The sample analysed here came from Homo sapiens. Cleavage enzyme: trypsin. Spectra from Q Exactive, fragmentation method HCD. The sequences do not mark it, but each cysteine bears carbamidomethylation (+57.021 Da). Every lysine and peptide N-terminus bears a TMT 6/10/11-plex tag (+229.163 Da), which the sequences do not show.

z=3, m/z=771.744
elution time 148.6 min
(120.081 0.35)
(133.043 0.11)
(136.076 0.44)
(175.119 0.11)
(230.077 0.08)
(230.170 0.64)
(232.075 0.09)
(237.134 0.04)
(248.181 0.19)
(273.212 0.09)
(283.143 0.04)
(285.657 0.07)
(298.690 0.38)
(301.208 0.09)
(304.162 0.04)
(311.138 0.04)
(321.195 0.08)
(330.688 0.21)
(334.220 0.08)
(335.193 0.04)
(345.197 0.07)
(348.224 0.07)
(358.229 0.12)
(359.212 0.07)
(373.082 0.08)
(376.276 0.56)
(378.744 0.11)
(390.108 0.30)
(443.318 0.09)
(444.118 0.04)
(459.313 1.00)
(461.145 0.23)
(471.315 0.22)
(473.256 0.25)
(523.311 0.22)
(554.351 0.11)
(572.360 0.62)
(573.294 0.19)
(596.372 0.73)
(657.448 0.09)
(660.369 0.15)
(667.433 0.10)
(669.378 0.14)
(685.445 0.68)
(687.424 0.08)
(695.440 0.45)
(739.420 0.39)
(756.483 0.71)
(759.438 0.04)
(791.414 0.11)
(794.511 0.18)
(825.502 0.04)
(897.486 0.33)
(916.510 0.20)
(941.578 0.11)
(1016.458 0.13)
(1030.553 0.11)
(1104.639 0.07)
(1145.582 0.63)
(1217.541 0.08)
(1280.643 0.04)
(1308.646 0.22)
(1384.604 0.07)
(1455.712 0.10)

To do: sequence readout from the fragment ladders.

Precursor: m/z 771.744; charge: 3+; neutral mass: 2312.210 Da.

The y-ion series, read from the C-terminus, with a start of 19.018 (water plus a proton):
y1 376.276: +357.258 = K(+229.16)
y2 523.311: +147.035 = M(+15.99)
y3 660.369: +137.058 = H
y4 759.438: +99.069 = V
The whole peptide (MH+) lies 1553.78 above the last y ion, matching unidentified residues

b series from the N-terminal end, starting value H+ (1.007):
b1 301.208: +300.201 = A with the terminal +229.16
b2 358.229: +57.021 = G
b3 471.315: +113.086 = L/I
b4 572.360: +101.045 = T
b5 685.445: +113.085 = L/I
b6 756.483: +71.038 = A
b7 916.510: +160.027 = C(+57.02)
b8 1030.553: +114.043 = N
b9 1145.582: +115.029 = D
b10 1308.646: +163.064 = Y
b11 1455.712: +147.066 = F

Joining the ladders at b 1455.712 and y 759.438: 99.07 = V

The peptide that matches is AGLTIACNDYFVVHM(ox)K, with a calculated mass of 2312.206 Da. Caveat: nothing in these steps tells L from I.

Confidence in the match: very high
Assignments: 120.08: imm(F), 133.04: imm(C(cam)), 136.08: imm(Y), 230.08: int. ND, 230.17: intact tag, 232.08: int. AC, 237.13: int. VH, 273.21: a1, 283.14: int. YF-CO, 298.69: y3-CH4SO^2, 301.21: b1, 311.14: int. YF, 330.69: y3^2, 358.23: b2, 376.28: y1, 390.11: int. CND, 443.32: a3, 459.31: y2-CH4SO, 461.15: int. ACND, 471.32: b3, 523.31: y2, 554.35: b4-H2O, 572.36: b4, 596.37: y3-CH4SO, 657.45: a5, 660.37: y3, 667.43: b5-H2O, 685.45: b5, 695.44: y4-CH4SO, 756.48: b6, 759.44: y4, 794.51: y5-CH4SO, 916.51: b7, 941.58: y6-CH4SO, 1030.55: b8, 1104.64: y7-CH4SO, 1145.58: b9, 1280.64: a10, 1308.65: b10, 1455.71: b11